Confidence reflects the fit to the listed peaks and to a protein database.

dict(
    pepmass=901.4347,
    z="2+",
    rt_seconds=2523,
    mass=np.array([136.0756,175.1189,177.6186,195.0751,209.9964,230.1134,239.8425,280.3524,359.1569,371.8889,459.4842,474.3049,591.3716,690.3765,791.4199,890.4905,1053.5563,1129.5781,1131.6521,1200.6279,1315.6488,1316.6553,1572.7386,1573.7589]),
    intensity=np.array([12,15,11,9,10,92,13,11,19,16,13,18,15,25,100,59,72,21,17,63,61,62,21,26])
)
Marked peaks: Y immonium 136.0756, y1 175.1189, b2 230.1134, b3 359.1569, y4 474.3049, y6 690.3765, y7 791.4199, y8 890.4905, y9 1053.5563, y10 1200.6279, y11 1315.6488, y11 isotope 1316.6553, y13 1572.7386
Candidate peptides:
- TQEQDFYVTSETVVR: 99%
PTMs: none
Formula: C78H120N20O29
Calculated mass: 1800.8530 Da
Precursor mass error: +1.0 ppm
Intensity explained: 79%
Bonds covered: 10 of 14
Taxon: Homo sapiens
Residues whose order the peaks leave open: T1-Q2, S10-E11, T12-V14

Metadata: The sample originates from Homo sapiens. The sample: material: urine; method: MStern blot, Q Exactive, 75 min gradient, DDA. Ion dissociation was performed by HCD.